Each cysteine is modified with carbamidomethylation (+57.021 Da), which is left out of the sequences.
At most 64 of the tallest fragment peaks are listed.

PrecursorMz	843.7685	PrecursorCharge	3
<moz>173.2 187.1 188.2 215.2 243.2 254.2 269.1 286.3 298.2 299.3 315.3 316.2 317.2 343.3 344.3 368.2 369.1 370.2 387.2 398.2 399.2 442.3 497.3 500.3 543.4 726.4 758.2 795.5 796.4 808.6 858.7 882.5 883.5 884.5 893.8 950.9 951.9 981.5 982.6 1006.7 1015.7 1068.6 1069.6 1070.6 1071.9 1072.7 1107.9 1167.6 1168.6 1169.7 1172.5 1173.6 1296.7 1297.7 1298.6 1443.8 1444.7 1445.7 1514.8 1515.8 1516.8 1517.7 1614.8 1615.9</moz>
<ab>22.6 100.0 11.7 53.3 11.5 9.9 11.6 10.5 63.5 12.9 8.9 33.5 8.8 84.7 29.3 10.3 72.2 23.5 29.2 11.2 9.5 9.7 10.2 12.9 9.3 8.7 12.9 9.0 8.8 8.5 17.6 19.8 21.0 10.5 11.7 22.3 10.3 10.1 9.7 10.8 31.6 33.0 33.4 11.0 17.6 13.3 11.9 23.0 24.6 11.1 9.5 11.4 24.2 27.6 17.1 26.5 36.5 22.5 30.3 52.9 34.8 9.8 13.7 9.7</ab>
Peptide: DVTALENATVAFEVSVSHDTVPVK isolated at M+1 (25%) or DVTALEN(+0.98)ATVAFEVSVSHDTVPVK (5%) or something else (70%)
Deamidation and a 13C precursor both add about 1 Da.
Precursor neutral mass: 2528.284 Da (M+1 peak)
Identified fragments (best match):
| m/z | ion |
|---|---|
| 343.3 | y3 |
| 442.3 | y4 |
| 543.4 | y5 |
| 795.5 | y7 |
| 398.2 | y7^2+ |
| 882.5 | y8 |
| 981.5 | y9 |
| 1068.6 | y10 |
| 1167.6 | y11 |
| 1296.7 | y12 |
| 1443.8 | y13 |
| 1514.8 | y14 |
| 758.2 | y14^2+ |
| 893.8 | y17^2+ |
| 950.9 | y18^2+ |
| 1071.9 | y20^2+ |
| 215.2 | b2 |
| 316.2 | b3 |
| 387.2 | b4 |
| 500.3 | b5 |
| 315.3 | b6^2+ |
| 298.2 | b3-18 |
| 369.1 | b4-18 |
| 726.4 | b7-17 |
| 187.1 | a2 |
| 370.2 | b4-18 M+1 |

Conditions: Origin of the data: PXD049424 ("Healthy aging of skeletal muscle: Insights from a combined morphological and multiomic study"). The sample is from Homo sapiens. Sample conditions: material: skeletal muscle biopsy; clinical group: healthy (no neuromuscular disorder); extract: whole tissue protein lysate, tryptic digest. The protein sample was treated with trypsin for digestion. Instrument: Orbitrap Fusion Lumos (fragmentation by HCD). The fragment scans are low resolution (about ±0.5 m/z).